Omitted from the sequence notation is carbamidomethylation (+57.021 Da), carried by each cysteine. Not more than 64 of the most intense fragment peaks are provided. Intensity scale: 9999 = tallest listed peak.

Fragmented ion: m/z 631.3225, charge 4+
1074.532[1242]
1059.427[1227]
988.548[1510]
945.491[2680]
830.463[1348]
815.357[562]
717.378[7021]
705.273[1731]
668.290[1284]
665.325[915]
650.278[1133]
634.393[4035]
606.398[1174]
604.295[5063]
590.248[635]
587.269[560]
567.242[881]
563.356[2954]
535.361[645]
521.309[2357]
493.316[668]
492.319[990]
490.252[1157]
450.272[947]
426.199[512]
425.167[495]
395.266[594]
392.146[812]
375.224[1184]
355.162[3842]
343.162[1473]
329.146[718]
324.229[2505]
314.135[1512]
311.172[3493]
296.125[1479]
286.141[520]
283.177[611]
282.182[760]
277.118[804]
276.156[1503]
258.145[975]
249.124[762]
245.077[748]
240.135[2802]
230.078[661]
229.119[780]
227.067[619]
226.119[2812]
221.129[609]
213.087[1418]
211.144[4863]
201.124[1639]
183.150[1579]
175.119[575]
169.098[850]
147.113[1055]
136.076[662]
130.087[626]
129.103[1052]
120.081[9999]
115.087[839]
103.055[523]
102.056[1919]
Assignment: PLIPAAAPQEPDTFEDIINDVEK, near certain, 99%
Elemental formula: C113H176N26O39; Intensity explained: 88%; Cleavages seen: 15 of 22; From protein: Aromatic-L-amino-acid decarboxylase (DDC, P20711); Location: 40-62; Species: Homo sapiens; Residues the ladder does not order: P1-L2, P4-A5, P8-E10, P11-F14
Annotation: 102.056 [imm. E] | 120.081 [imm. F] | 129.103 [y1-H2O] | 130.087 [y1-NH3] | 147.113 [y1] | 169.098 [PA internal] | 183.150 [a2] | 201.124 [DI-CO internal] | 211.144 [b2] | 213.087 [PD internal] | 221.129 [TF-CO internal] | 226.119 [PQ internal] | 227.067 [ED-H2O internal] | 229.119 [DI internal] | 230.078 [ND internal] | 240.135 [PAA internal] | 245.077 [ED internal] | 249.124 [TF internal] | 258.145 [y2-H2O] | 276.156 [y2] | 277.118 [FE internal] | 282.182 [IPA internal] | 296.125 [PDT-H2O internal] | 311.172 [PAAA internal] | 314.135 [PDT internal] | 324.229 [b3] | 329.146 [NDV internal] | 343.162 [IND internal] | 355.162 [PQE internal] | 375.224 [y3] | 392.146 [FED internal] | 395.266 [LIPA internal] | 426.199 [APQE internal] | 490.252 [y4] | 492.319 [b5] | 535.361 [a6] | 563.356 [b6] | 567.242 [PQEPD internal] | 587.269 [y5-NH3] | 590.248 [PDTFE internal] | 604.295 [y5] | 606.398 [a7] | 634.393 [b7] | 668.290 [PQEPDT internal] | 705.273 [PDTFED internal] | 717.378 [y6] | 830.463 [y7] | 945.491 [y8] | 988.548 [b10] | 1074.532 [y9]

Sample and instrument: The sample under study is from Homo sapiens. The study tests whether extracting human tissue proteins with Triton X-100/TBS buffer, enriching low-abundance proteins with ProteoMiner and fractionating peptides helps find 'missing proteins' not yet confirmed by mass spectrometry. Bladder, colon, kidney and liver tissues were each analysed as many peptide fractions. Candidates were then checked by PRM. Sample conditions: material: kidney tissue; method: LC-MS/MS, Q Exactive HF. The peptides result from digestion with trypsin. Acquired with HCD fragmentation.